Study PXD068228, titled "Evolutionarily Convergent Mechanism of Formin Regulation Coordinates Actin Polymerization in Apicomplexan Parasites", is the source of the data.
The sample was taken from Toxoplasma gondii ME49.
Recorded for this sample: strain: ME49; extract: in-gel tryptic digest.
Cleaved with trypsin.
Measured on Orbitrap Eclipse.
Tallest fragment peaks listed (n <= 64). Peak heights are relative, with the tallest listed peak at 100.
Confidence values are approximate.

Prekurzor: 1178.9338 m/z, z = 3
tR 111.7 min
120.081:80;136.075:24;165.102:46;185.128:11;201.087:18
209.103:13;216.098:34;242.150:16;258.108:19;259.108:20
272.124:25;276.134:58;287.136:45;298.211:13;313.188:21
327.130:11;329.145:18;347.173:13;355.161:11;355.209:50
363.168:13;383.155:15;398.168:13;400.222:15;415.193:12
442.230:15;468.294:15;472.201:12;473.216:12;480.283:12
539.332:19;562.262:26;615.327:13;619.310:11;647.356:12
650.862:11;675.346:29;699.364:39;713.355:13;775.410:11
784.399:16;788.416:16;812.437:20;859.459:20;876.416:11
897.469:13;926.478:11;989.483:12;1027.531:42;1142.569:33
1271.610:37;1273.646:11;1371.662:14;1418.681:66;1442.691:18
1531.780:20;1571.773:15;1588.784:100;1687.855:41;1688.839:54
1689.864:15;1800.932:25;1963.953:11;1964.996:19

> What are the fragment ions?
355.209 -> y3 | 468.294 -> y4 | 539.332 -> y5 | 699.364 -> y6 | 812.437 -> y7 | 926.478 -> y8 | 1027.531 -> y9 | 1142.569 -> y10 | 1271.610 -> y11 | 1418.681 -> y12 | 1531.780 -> y13 | 1588.784 -> y14 | 1687.855 -> y15 | 1800.932 -> y16 | 276.134 -> b2 | 363.168 -> b3 | 562.262 -> b5 | 675.346 -> b6 | 859.459 -> b8 | 1571.773 -> y14-17 | 259.108 -> b2-17 | 473.216 -> b4-18 | 647.356 -> a6 | 185.128 -> internal AI | 201.087 -> internal EA | 209.103 -> internal HA | 216.098 -> internal QS | 242.150 -> internal LQ | 258.108 -> internal QE | 272.124 -> internal EAA | 287.136 -> internal SQA | 298.211 -> internal AIL | 313.188 -> internal QAI | 329.145 -> internal QEA | 400.222 -> internal SQAI | 415.193 -> internal QSQA | 442.230 -> internal ALQE | 120.081 -> Imm-F | 136.075 -> Imm-Y

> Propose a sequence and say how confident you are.
FQSQAILALQEAAEAYLVGLFEDTNLC(cam)AIHAK
Estimated probability: 0.99
Next best: none in contention

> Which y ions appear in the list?
y3, y4, y5, y6, y7, y8, y9, y10, y11, y12, y13, y14, y15 and y16.

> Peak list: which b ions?
b2, b3, b5, b6 and b8.

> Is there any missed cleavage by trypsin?
No, none.

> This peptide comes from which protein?
Histone H3 (TGME49_218260, A0A125YLK8), residues 85 to 116.